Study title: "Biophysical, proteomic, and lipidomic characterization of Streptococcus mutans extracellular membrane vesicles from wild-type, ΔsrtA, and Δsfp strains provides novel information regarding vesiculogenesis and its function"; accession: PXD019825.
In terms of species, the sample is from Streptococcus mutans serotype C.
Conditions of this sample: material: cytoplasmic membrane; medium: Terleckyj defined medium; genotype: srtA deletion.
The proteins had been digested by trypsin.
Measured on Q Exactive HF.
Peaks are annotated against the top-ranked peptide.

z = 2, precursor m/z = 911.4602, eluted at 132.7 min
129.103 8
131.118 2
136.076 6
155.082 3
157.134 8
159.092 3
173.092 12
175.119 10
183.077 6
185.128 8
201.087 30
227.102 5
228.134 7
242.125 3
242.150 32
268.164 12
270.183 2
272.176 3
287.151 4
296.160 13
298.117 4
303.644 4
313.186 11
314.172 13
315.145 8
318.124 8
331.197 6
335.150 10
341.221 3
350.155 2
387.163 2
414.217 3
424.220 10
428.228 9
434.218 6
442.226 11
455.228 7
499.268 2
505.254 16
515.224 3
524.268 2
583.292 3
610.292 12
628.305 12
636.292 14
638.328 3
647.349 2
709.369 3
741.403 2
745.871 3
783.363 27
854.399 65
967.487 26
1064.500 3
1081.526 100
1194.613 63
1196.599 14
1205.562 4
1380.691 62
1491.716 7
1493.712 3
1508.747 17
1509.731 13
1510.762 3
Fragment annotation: y1 = 175.119 | y2 = 335.150 | y3 = 434.218 | y4 = 505.254 | y5 = 636.292 | y6 = 783.363 | y7 = 854.399 | y8 = 967.487 | y9 = 1081.526 | y10 = 1194.613 | y11 = 1380.691 | y12 = 1508.747 | b2 = 201.087 | b3 = 314.172 | b4 = 442.226 | b5 = 628.305 | y2-NH3 = 318.124 | y9-NH3 = 1064.500 | y12-NH3 = 1491.716 | b2-H2O = 183.077 | b3-H2O = 296.160 | b4-H2O = 424.220 | b5-H2O = 610.292 | a2 = 173.092 | internal-AI-CO = 157.134 | internal-AI = 185.128 | internal-IN = 228.134 | internal-IQ = 242.150 | internal-QW-CO = 287.151 | internal-AIQ = 313.186 | internal-QW = 315.145 | internal-INI = 341.221 | internal-AFM = 350.155 | internal-IQW = 428.228 | internal-AIQW = 499.268 | immonium W = 159.092
Matches:
1) EAIQWINIAFMAVC(+57.02)R - high, 99%
Formula: C82H128N22O21S2 | Theoretical neutral mass: 1820.9066 Da | Precursor mass error: -0.4 ppm | Bonds covered: 13 of 14 | Organism: Streptococcus mutans